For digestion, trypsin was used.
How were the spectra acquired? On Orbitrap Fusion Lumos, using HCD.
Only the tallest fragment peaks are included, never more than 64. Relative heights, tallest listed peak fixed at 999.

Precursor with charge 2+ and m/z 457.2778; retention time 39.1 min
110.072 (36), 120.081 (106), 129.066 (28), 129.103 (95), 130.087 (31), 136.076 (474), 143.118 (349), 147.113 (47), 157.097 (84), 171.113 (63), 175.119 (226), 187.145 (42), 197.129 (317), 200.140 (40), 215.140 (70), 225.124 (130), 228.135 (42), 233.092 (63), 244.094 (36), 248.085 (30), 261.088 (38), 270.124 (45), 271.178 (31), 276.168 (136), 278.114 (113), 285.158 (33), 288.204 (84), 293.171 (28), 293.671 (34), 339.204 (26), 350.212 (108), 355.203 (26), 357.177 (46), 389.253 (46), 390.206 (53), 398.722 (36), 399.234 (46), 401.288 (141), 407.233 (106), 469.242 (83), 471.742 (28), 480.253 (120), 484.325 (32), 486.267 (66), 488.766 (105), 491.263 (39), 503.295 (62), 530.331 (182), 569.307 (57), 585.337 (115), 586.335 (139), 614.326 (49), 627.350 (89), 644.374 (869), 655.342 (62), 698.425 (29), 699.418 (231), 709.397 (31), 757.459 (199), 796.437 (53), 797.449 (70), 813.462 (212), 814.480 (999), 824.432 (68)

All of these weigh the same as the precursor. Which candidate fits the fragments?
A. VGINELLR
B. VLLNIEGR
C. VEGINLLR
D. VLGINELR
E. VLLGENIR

A (VGINELLR).

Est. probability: 99%
Identified fragments: a2+ (129.103); int. GI-CO (143.118); b2+ (157.097); int. GI (171.113); y1+ (175.119); int. IN-CO (200.140); int. IN (228.135); int. NE (244.094); y2-NH3+ (271.178); int. GIN (285.158); y2+ (288.204); int. INE (357.177); y7-NH3++ (399.234); y3+ (401.288); y4+ (530.331); y5-NH3+ (627.350); y5+ (644.374); y6+ (757.459); y7-NH3+ (797.449); y7+ (814.480)